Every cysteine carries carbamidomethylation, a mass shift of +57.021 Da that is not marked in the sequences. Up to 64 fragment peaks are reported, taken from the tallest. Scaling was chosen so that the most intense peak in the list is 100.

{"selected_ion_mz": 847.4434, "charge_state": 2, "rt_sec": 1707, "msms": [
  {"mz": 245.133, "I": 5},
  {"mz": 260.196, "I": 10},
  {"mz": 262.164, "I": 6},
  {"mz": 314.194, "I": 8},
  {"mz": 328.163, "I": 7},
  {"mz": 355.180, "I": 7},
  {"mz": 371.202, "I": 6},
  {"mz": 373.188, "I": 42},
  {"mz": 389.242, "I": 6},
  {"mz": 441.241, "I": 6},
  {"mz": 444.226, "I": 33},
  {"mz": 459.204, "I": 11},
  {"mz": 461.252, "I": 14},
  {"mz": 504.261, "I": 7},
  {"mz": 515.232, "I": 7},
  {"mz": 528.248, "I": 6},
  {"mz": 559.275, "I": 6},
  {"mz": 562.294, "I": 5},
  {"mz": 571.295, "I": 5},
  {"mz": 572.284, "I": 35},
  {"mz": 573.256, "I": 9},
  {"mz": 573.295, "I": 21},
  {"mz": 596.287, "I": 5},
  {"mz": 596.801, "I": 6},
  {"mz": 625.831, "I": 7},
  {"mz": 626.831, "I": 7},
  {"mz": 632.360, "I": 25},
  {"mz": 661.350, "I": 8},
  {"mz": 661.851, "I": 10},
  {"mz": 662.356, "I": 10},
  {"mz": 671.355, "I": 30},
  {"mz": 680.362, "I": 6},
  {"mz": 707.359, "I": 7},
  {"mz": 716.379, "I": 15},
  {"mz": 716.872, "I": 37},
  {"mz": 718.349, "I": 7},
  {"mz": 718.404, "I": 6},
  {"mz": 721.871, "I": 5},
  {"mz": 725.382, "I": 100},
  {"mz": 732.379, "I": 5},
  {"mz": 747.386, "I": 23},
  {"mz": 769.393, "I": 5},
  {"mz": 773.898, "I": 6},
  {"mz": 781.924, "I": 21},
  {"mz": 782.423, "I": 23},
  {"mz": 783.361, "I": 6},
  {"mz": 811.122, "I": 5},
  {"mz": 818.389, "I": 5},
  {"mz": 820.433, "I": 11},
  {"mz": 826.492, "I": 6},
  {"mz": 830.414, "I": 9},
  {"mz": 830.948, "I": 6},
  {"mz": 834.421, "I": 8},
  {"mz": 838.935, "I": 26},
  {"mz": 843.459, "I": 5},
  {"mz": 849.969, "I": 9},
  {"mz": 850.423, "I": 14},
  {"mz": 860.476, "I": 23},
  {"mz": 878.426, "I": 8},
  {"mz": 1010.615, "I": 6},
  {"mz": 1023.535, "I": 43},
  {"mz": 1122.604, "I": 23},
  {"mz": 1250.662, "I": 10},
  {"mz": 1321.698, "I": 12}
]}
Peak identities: 260.20 = y(2) +LK; 389.24 = y(3) +E; 504.26 = y(4) +D; 632.36 = y(5) +K; 747.39 = y(6) +D; 860.48 = y(7) +I; 1023.54 = y(8) +Y; 1122.60 = y(9) +V; 1250.66 = y(10) +Q; 625.83 = y(10)²⁺; 1321.70 = y(11) +A; 661.35 = y(11)²⁺; 725.38 = y(12)²⁺ +Q; 781.92 = y(13)²⁺ +I; 245.13 = b(2) +MI; 373.19 = b(3) +Q; 444.23 = b(4) +A; 572.28 = b(5) +Q; 671.36 = b(6) +V; 834.42 = b(7) +Y; 716.38 = y(12)-H2O²⁺; 716.87 = y(12)-NH3²⁺; 355.18 = b(3)-H2O; 838.94 = prec-NH3²⁺; 328.16 = int. QAQ; 661.85 = y(11)²⁺ 13C; 662.36 = y(11)²⁺ 13C2; 782.42 = y(13)²⁺ 13C
Top hit: MIQAQVYIDKDELK - 99%
Elemental formula: C75H124N18O24S
Monoisotopic mass: 1692.8757 Da
Intensity explained: 70%
Cleavages seen: 12 of 13
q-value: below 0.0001
Observed mass: 1692.872 Da
Order not shown by the fragments: L13-K14

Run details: Material from Flavobacterium sp. F52 was analysed. Recorded for this sample: strain: DSM2064 (UW101); material: whole cells; medium: minimal A medium with xyloglucan. Digest: trypsin. These spectra were measured on Orbitrap Fusion.